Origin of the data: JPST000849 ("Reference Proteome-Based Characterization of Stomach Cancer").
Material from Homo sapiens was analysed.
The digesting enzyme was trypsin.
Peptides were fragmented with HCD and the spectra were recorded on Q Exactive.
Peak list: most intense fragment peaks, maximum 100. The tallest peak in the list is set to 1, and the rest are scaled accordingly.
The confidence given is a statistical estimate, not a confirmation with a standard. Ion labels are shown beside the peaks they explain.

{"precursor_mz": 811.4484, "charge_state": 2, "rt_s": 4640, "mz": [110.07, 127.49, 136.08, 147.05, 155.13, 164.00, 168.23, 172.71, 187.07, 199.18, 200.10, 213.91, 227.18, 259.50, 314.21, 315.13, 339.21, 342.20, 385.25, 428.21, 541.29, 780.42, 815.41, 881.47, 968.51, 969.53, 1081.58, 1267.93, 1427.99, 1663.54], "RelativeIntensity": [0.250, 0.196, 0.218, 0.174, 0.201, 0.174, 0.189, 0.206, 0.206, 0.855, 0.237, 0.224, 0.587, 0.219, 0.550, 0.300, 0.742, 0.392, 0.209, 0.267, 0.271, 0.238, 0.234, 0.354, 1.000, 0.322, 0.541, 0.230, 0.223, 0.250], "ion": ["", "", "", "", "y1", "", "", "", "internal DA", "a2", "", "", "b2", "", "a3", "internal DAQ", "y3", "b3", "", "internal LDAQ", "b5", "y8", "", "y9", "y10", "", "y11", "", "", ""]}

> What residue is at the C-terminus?
Lysine [K].

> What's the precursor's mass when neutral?
1620.882 Da, obtained as 2 × (m/z − 1.00728).

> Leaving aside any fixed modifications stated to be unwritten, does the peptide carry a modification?
Yes. The peptide carries the following: a heavy SILAC label on K16.

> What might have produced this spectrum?
LLDAQLSTGGIVDPSK[+8.0142], near certain, 99%

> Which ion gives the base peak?
The signal at m/z 968.51 is annotated y10: the last 10 residues (STGGIVDPSK), charge 1+.

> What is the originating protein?
Plectin (PLEC, Q15149), residues 3270 to 3285.